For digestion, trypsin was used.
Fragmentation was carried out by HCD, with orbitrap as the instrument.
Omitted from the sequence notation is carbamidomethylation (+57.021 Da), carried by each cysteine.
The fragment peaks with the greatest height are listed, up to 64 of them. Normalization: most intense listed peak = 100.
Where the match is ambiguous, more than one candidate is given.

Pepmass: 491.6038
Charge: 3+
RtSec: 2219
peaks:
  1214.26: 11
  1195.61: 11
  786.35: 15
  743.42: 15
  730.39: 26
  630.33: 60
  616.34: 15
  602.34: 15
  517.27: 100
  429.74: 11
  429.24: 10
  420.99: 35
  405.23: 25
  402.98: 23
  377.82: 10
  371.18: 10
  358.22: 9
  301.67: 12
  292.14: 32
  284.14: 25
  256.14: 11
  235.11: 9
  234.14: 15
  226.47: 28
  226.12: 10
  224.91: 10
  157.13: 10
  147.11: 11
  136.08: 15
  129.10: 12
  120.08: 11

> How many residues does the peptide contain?
Residues: 14.

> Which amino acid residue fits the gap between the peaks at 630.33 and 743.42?
The residue mass of leucine or isoleucine (L/I) is 113.08, which matches the gap of 113.09.

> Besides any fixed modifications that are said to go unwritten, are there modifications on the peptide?
No, none to report.

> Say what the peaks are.
y1+ = 147.11 | y2+ = 234.14 | y4+ = 517.27 | y5+ = 616.34 | y6+ = 730.39 | b3+ = 292.14 | b4+ = 405.23 | b7+ = 630.33 | b8+ = 743.42 | b9++ = 429.24 | y1-H2O+ = 129.10 | a7+ = 602.34 | internal PGA = 226.12 | internal PW-CO = 256.14 | internal PW = 284.14 | b9++ isotope = 429.74

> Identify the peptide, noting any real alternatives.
{"PGHIPGAINVPWSK": "firm"}

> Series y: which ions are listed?
y1, y2, y4, y5 and y6.